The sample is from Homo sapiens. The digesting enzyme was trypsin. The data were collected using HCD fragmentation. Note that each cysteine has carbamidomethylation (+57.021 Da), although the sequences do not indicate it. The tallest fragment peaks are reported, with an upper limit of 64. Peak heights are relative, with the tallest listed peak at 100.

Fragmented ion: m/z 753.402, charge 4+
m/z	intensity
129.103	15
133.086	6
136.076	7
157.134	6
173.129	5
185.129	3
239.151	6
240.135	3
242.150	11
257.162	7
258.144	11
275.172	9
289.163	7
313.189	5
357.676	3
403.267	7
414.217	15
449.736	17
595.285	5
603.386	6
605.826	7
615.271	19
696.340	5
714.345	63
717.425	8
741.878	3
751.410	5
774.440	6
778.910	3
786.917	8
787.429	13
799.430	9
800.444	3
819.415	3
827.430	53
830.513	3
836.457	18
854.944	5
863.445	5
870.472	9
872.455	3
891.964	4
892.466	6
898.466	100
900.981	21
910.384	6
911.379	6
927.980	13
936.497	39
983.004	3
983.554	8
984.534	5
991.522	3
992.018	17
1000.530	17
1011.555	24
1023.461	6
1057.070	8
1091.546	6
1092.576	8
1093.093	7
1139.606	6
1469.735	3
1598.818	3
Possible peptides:
1. (+42.01)-ASREEVLALQAEVAQREEELNSLKQK: 99%
Mods: acetylation on the N-terminus
Formula: C127H216N38O46
Backbone bonds with an ion: 15 of 25
Protein match: Adenylyltransferase and sulfurtransferase MOCS3 (MOCS3, O95396)
Protein's organism: Homo sapiens
Fragment annotation: 275.172 (y2); 403.267 (y3); 603.386 (y5); 717.425 (y6); 830.513 (y7); 751.410 (y12 2+); 786.917 (y13 2+); 836.457 (y14 2+); 900.981 (y15 2+); 936.497 (y16 2+); 1000.530 (y17 2+); 1057.070 (y18 2+); 1092.576 (y19 2+); 615.271 (b5); 714.345 (b6); 357.676 (b6 2+); 827.430 (b7); 414.217 (b7 2+); 898.466 (b8); 449.736 (b8 2+); 1011.555 (b9); 1139.606 (b10); 605.826 (b11 2+); 129.103 (y1-H2O); 257.162 (y2-H2O); 258.144 (y2-NH3); 891.964 (y15-H2O 2+); 892.466 (y15-NH3 2+); 927.980 (y16-NH3 2+); 991.522 (y17-H2O 2+); 992.018 (y17-NH3 2+); 696.340 (b6-H2O); 799.430 (a7); 870.472 (a8); 983.554 (a9); 157.134 (int LA-CO); 185.129 (int LA); 242.150 (int LQ); 313.189 (int ALQ)